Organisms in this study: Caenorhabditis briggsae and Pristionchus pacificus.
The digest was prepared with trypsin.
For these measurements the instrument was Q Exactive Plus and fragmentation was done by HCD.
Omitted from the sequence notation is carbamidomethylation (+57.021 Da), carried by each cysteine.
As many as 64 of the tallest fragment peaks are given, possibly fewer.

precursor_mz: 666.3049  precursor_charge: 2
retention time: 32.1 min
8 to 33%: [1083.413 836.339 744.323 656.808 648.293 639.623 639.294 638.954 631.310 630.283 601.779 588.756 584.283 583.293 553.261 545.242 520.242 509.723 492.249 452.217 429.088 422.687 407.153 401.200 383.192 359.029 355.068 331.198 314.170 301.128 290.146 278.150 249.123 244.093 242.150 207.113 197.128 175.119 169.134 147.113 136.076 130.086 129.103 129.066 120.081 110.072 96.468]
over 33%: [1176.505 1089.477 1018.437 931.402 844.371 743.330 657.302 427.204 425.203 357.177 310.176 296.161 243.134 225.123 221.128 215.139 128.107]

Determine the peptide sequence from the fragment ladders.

In neutral form, the 2+ precursor at m/z 666.3049 has a mass of 1330.595 Da.

y-ion series, C-terminus onward, starting at 19.018 (water plus a proton):
y1 175.119: +156.101 = R
y2 290.146: +115.027 = D
y3 427.204: +137.058 = H
y 583.293: +156.089 = possibly R, or G + V (order not shown)
y 743.330: +160.037 = C(+57.02)
y 844.371: +101.041 = T
y 931.402: +87.031 = S
y 1018.437: +87.035 = S
y 1089.477: +71.040 = A
y 1176.505: +87.028 = S
MH+ - last y ion: 155.10 = L/I with the terminal +42.01

The b ions, taken from the N-terminus, build up from a proton (1.007):
b2 243.134: +242.127 = possibly E + L/I, or K + N (order not shown)
b3 314.170: +71.036 = A
b4 401.200: +87.030 = S

Together the steps give [Acetyl]-LSASSTC{156.089}HDR, with each open stretch written as its mass. I and L are not distinguished.

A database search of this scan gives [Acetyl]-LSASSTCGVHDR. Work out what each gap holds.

GV accounts for the 156.089 gap (calc. 156.090).
Total: 1330.594 Da calculated, 1330.595 Da from the precursor.

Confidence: probable, 85%
Marked peaks: immonium H (110.072), a1 (128.107), y1 (175.119), a2 (215.139), b2-18 (225.123), b2 (243.134), y2 (290.146), b3-18 (296.161), b3 (314.170), b4-18 (383.192), b4 (401.200), y7^2+ (422.687), y3 (427.204), y9^2+ (509.723), y10^2+ (545.242), y5 (583.293), y11^2+ (588.756), prec-18^2+ (657.302), y6 (743.330), y7 (844.371), y8 (931.402), y9 (1018.437), y10 (1089.477), y11 (1176.505)